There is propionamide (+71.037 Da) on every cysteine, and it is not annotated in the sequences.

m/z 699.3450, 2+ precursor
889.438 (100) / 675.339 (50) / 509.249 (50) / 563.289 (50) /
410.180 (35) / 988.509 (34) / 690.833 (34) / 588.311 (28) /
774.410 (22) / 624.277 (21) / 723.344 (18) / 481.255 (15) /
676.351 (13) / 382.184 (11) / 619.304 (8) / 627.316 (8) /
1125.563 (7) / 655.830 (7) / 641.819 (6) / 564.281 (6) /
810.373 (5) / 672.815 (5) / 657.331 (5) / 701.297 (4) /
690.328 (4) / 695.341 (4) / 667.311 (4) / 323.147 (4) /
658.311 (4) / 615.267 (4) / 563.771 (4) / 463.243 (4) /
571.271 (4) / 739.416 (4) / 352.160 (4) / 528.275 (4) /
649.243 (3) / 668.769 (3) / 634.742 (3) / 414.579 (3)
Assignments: [(588.311, "y(5)"), (675.339, "y(6) +S"), (774.410, "y(7) +V"), (889.438, "y(8) +D"), (988.509, "y(9) +V"), (1125.563, "y(10) +H"), (563.289, "y(10)^2"), (627.316, "y(11)^2 +Q"), (655.830, "y(12)^2 +G"), (410.180, "b(4)"), (509.249, "b(5) +V"), (624.277, "b(6) +D"), (723.344, "b(7) +V"), (810.373, "b(8) +S"), (657.331, "y(6)-H2O"), (658.311, "y(6)-NH3"), (382.184, "a(4)"), (481.255, "a(5)"), (690.328, "precursor-H2O^2"), (690.833, "precursor-NH3^2"), (323.147, "internal GQH"), (352.160, "internal HVD")]
Possible sequences:
#1 SGQHVDVSPTSQR: very strong, 99%
Modified residues: none; Calculated monoisotopic mass: 1396.6695 Da; Error: +4.2 ppm; Share of listed intensity explained: 86%; Backbone bonds with an ion: 8 of 12; From protein: Aconitate hydratase, mitochondrial (ACO2, Q99798); Species: Homo sapiens; Measured neutral mass: 1396.675 Da; Specificity: one end was not made by the enzyme

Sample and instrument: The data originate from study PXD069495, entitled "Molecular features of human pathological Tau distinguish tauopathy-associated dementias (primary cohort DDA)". The sample under study is from Homo sapiens. The sample: material: cerebral cortex; clinical group: chronic traumatic encephalopathy; extract: sarkosyl-insoluble fraction. The peptides result from digestion with trypsin. MS instrument: timsTOF Pro.